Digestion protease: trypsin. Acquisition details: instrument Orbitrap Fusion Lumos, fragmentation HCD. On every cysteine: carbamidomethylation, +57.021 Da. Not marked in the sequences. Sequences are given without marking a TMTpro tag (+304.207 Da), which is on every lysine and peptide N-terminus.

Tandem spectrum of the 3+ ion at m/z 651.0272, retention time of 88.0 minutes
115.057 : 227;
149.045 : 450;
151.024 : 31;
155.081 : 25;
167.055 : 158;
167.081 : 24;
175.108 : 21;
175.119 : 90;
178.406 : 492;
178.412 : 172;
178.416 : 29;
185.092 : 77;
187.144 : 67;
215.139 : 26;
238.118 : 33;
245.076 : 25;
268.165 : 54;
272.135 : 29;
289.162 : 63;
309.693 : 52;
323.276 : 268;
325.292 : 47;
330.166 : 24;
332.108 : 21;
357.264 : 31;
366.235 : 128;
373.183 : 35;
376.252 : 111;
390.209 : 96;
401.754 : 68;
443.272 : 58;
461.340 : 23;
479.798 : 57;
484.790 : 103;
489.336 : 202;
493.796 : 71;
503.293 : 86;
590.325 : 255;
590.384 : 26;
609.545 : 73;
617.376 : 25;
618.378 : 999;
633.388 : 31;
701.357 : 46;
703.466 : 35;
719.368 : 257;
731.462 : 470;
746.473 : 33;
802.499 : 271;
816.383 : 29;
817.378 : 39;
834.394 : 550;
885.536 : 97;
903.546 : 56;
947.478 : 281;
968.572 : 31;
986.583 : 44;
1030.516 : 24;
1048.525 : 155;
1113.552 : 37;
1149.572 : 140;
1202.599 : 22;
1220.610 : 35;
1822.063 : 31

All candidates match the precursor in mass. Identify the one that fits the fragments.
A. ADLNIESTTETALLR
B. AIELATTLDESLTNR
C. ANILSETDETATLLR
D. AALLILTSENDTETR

B.

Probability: 99%
Fragment ions:
175.119	y1
187.144	int. TL-CO
215.139	int. TL
245.076	int. DE
272.135	y2-NH3
289.162	y2
330.166	int. TLD
332.108	int. DES
373.183	y3-NH3
376.252	b1
390.209	y3
461.340	a2
489.336	b2
503.293	y4
590.325	y5
590.384	a3
618.378	b3
701.357	y6-H2O
703.466	a4
719.368	y6
731.462	b4
802.499	b5
816.383	y7-H2O
834.394	y7
885.536	b6-H2O
903.546	b6
947.478	y8
986.583	b7-H2O
1030.516	y9-H2O
1048.525	y9
1149.572	y10
1202.599	y11-H2O
1220.610	y11